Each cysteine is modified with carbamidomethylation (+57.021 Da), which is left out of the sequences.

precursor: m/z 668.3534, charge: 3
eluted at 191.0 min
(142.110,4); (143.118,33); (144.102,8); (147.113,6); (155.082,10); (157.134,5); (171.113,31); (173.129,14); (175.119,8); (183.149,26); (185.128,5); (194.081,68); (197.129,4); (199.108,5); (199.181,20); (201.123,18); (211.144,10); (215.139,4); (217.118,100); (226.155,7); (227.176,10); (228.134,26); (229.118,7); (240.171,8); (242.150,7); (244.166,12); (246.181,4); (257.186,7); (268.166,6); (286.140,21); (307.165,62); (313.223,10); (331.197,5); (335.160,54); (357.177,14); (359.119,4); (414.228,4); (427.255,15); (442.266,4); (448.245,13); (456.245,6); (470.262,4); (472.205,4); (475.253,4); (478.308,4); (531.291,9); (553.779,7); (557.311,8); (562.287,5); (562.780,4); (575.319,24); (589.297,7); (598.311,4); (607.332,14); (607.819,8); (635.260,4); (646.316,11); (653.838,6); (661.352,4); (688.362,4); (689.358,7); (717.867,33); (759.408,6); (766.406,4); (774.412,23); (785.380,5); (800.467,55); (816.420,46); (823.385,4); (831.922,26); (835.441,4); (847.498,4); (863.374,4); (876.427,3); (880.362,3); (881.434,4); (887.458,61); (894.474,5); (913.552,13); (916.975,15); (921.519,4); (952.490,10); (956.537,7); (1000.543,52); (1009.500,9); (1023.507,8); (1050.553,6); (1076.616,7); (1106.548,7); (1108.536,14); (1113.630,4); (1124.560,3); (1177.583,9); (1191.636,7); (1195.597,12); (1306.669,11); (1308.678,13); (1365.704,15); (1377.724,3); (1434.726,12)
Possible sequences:
1. VAGLDLGADDYIPKPFSPK, probability 50%
2. VAGLDLGADDYLPKPFSPK, probability 50%
I/L variants: identical fragment masses.
Precursor neutral mass: 2002.038 Da
Annotated peaks (top candidate): a2+ at 143.118, y1+ at 147.113, b2+ at 171.113, y2-H2O+ at 226.155, b3+ at 228.134, int(AGL) at 242.150, y2+ at 244.166, int(GLD) at 286.140, y3+ at 331.197, int(AGLD) at 357.177, int(GADD) at 359.119, b5+ at 456.245, y5-H2O+ at 557.311, y5+ at 575.319, y11++ at 653.838, y12++ at 689.358, y13++ at 717.867, y14++ at 774.412, y7+ at 800.467, y15++ at 831.922, y8+ at 913.552, y17++ at 916.975, y18++ at 952.490, y9+ at 1076.616, y10+ at 1191.636, y11+ at 1306.669, y13+ at 1434.726

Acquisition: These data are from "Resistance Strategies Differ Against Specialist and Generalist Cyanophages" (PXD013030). Conditions of this sample: organism: Synechococcus; treatment: cyanophage infection. The proteins were cleaved with trypsin. The instrument in this experiment was Q Exactive; ions were fragmented by HCD.